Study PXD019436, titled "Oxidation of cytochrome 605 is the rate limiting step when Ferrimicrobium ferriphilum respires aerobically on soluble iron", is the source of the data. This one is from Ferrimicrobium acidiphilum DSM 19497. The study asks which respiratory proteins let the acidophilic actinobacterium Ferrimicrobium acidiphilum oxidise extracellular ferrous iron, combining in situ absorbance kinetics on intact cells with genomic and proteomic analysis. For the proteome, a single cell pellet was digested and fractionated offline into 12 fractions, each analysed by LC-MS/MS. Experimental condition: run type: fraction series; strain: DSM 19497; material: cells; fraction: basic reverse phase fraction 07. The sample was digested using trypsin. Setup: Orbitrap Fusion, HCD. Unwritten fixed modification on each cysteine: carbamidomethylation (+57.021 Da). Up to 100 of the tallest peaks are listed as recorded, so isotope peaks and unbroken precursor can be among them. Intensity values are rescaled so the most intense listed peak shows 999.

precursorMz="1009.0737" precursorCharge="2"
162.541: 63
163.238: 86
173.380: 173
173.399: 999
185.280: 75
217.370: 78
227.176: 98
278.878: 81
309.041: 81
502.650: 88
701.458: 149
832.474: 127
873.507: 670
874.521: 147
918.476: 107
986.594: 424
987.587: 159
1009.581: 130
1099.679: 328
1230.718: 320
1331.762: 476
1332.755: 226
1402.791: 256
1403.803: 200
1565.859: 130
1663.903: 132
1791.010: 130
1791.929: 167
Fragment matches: [(701.458, "y7+"), (873.507, "y9+"), (986.594, "y10+"), (1099.679, "y11+"), (1230.718, "y12+"), (1331.762, "y13+"), (1402.791, "y14+"), (1565.859, "y15+"), (227.176, "b2+"), (918.476, "b9+"), (1332.755, "y13+ iso1"), (1403.803, "y14+ iso1")]
Proposed peptides:
* ILAGPYATMLLGDLGATVIK [probable, 90%]
Modified residues: none
Elemental formula: C93H157N21O26S
Monoisotopic mass: 2016.1329 Da
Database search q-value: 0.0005
Protein: Succinyl-CoA:(R)-benzylsuccinate CoA-transferase subunit BbsF (bbsF3, A0A0D8FS23)
Position in protein: 27-46
Species: Ferrimicrobium acidiphilum
Precursor neutral mass: 2016.133 Da
Stretches of unproven order: A3-P5, G12-D13, L14-K20